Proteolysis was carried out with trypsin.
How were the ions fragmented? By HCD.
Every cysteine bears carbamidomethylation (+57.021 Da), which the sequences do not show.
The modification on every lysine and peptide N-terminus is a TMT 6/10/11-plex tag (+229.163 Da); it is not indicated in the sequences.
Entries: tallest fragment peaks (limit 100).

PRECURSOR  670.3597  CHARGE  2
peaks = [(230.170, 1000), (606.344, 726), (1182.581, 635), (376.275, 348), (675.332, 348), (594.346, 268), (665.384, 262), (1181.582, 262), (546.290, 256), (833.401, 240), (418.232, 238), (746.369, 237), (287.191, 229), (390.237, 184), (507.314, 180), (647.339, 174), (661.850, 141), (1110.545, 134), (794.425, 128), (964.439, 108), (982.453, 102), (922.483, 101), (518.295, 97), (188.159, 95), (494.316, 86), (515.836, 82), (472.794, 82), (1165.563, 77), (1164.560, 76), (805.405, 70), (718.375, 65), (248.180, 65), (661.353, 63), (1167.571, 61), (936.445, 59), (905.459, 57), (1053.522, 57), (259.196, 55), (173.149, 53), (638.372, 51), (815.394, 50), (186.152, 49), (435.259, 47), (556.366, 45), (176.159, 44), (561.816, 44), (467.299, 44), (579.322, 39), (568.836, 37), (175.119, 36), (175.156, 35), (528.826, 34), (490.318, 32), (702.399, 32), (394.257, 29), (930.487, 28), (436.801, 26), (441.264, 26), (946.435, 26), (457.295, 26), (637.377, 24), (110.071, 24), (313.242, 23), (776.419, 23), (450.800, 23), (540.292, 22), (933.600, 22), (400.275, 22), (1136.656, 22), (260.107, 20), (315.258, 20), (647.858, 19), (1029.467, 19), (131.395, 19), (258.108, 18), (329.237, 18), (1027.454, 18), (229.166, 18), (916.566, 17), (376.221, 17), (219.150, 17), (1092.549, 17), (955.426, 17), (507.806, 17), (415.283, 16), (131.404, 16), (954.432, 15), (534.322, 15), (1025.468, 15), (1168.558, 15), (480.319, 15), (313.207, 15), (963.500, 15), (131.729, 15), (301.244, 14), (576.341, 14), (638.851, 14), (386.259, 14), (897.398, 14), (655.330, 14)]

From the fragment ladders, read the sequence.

With a charge of 2+, the precursor at m/z 670.3597 amounts to 1338.705 Da as a neutral molecule.

y ions read from the C-terminal end; the starting point is water plus a proton (19.018):
y1 376.275: +357.257 = K(+229.16)
y2 507.314: +131.039 = M
y3 594.346: +87.032 = S
y4 665.384: +71.038 = A
y5 794.425: +129.041 = E
y6 922.483: +128.058 = Q
y7 1053.522: +131.039 = M
Delta mass, final y ion to intact peptide (MH+): 286.19 = G with the terminal +229.16

b ions read from the N-terminal end; the starting point is a proton (1.007):
b1 287.191: +286.184 = G with the terminal +229.16
b2 418.232: +131.041 = M
b3 546.290: +128.058 = Q
b4 675.332: +129.042 = E
b5 746.369: +71.037 = A
b6 833.401: +87.032 = S
b7 964.439: +131.038 = M
Step from the final b ion to the whole peptide (MH+ - H2O): 357.26 = K(+229.16)

The match is the peptide GMQEASMK. Its calculated mass is 1338.704 Da.

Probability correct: 0.99
Peak assignments:
230.170 → intact tag
258.108 → internal-QE
259.196 → a1+
260.107 → internal-MQ
287.191 → b1+
376.275 → y1+
390.237 → a2+
418.232 → b2+
507.314 → y2+
518.295 → a3+
546.290 → b3+
576.341 → y3-H2O+
594.346 → y3+
647.339 → a4+
661.353 → precursor-H2O++
661.850 → precursor-NH3++
665.384 → y4+
675.332 → b4+
718.375 → a5+
746.369 → b5+
776.419 → y5-H2O+
794.425 → y5+
805.405 → a6+
815.394 → b6-H2O+
833.401 → b6+
905.459 → y6-NH3+
922.483 → y6+
936.445 → a7+
946.435 → b7-H2O+
964.439 → b7+
1053.522 → y7+